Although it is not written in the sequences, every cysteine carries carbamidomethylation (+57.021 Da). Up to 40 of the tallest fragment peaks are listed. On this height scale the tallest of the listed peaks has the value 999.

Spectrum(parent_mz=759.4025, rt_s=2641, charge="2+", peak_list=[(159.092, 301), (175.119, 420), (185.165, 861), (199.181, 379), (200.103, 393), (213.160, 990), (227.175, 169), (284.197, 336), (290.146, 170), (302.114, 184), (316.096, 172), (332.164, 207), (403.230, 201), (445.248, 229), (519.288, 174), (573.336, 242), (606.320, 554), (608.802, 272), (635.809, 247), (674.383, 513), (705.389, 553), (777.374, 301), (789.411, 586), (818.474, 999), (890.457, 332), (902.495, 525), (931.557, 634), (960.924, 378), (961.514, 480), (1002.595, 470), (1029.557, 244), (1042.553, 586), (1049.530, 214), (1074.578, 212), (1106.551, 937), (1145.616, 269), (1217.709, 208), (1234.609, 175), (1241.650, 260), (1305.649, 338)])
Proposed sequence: VLAQGM[+15.9949]LDTGLLDR
Assignment confidence: 0.99
Calculated monoisotopic mass: 1516.7919 Da
Matched intensity: 51%
Bond coverage: 11 of 13
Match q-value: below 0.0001
Protein match: Xaa-Pro aminopeptidase (pepQ, Q0KEB5)
Location: 330-343
Protein's organism: Cupriavidus necator
Ions assigned:
mz,ion
175.119,y1
185.165,a2
200.103,internal AQ
213.160,b2
284.197,b3
290.146,y2
403.230,y3
573.336,y5
608.802,y11-H2O++
674.383,y6
789.411,y7
902.495,y8
1042.553,y10-CH4SO
1049.530,y9
1106.551,y10
1234.609,y11
1241.650,y12-CH4SO
1305.649,y12
Probably mixed in: ILM[+15.9949]ALALTQTNDAK (2+), giving b2 227.175, b4 445.248, y7 777.374, y8 890.457, y10 1074.578, y11 1145.616

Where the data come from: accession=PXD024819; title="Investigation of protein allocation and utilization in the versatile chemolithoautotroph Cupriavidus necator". The specimen is from Cupriavidus necator H16. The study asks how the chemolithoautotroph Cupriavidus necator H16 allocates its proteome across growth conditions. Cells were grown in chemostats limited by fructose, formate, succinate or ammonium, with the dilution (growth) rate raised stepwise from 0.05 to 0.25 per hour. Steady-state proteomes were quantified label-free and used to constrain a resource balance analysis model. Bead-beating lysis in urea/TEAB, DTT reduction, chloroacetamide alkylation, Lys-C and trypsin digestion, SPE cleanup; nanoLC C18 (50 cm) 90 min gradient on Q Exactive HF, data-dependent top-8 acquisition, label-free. The enzyme used for digestion was trypsin. How were the spectra acquired? On Q Exactive HF, using HCD.